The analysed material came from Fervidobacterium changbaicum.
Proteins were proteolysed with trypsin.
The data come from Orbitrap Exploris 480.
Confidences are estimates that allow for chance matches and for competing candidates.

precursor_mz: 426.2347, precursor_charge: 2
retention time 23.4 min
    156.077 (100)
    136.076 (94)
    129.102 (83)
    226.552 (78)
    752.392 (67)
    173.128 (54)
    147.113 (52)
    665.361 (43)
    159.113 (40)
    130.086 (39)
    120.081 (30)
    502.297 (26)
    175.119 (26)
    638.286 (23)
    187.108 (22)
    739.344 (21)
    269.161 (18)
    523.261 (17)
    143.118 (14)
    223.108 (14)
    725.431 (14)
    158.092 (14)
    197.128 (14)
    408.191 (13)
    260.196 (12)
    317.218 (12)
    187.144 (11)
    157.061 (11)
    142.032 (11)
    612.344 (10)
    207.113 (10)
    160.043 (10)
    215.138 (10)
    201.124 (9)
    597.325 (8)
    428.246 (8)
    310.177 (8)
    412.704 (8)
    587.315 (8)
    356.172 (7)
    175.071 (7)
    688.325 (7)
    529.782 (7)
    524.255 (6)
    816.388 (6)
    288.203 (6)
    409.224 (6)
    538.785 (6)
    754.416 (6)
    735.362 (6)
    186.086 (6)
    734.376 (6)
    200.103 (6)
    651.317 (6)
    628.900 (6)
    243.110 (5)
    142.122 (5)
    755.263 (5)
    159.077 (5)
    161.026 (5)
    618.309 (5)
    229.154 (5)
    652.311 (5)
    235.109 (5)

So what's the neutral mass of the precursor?
Result 850.455 Da; calc: (m/z − 1.00728) × 2.

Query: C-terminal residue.
Lysine, written K.

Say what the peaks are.
y1 147.113
y2 260.196
y3 317.218
y5 502.297
y6 665.361
y7 752.392
b2 187.108
y1-H2O 129.102
y1-NH3 130.086
y4-NH3 428.246
y7-H2O 734.376
y7-NH3 735.362
b7-NH3 688.325
a2 159.113
internal GQG 243.110
Y immonium 136.076

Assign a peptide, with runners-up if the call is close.
1) VSYGQGLK (confidence 99%)

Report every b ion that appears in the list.
b2.

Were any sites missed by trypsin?
There are none.